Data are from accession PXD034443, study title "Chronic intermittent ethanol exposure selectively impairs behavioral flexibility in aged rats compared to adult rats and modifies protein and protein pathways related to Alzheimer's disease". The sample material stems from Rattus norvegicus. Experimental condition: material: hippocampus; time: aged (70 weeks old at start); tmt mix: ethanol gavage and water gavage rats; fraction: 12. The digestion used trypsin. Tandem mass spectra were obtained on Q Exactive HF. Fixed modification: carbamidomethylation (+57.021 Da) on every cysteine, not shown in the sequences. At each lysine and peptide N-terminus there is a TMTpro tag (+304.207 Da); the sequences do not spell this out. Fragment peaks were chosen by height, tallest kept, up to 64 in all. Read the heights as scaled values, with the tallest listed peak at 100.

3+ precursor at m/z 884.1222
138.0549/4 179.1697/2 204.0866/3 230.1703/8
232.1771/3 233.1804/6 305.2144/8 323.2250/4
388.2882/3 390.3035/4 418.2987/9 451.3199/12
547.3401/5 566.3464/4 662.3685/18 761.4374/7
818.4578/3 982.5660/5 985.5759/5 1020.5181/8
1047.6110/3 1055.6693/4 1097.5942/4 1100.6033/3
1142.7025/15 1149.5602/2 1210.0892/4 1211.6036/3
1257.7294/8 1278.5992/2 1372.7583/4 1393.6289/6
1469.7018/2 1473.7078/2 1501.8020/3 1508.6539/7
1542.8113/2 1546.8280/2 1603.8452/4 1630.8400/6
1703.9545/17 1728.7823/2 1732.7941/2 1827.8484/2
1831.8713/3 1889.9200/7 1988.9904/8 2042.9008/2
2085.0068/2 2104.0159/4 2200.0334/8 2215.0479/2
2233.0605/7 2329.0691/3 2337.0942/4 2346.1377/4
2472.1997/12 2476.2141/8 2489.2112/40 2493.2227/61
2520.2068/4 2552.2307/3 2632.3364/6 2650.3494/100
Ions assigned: 451.3199 [y1 +K], 566.3464 [y2 +D], 1055.6693 [y4 +GK], 1142.7025 [y5 +S], 1257.7294 [y6 +D], 1372.7583 [y7 +D], 1501.8020 [y8 +E], 1630.8400 [y9 +E], 1889.9200 [y12 +GSD], 1988.9904 [y13 +V], 2104.0159 [y14 +D], 2233.0605 [y15 +E], 418.2987 [b1 +I], 547.3401 [b2 +E], 662.3685 [b3 +D], 761.4374 [b4 +V], 818.4578 [b5 +G], 1020.5181 [b7 +SD], 1149.5602 [b8 +E], 1278.5992 [b9 +E], 1393.6289 [b10 +D], 1508.6539 [b11 +D], 2085.0068 [b14 +SGK], 2200.0334 [b15 +D], 2215.0479 [y15-H2O], 390.3035 [a1], 2650.3494 [p], 305.2144 [cleaved tag]
Match: IEDVGSDEEDDSGKDK [99%]
Chemical formula: C92[13C]21H183N21[15N]6O44
Explained intensity: 52%
Backbone bonds with an ion: 13 of 15
Stretches of unproven order: S6-D7, G13-K14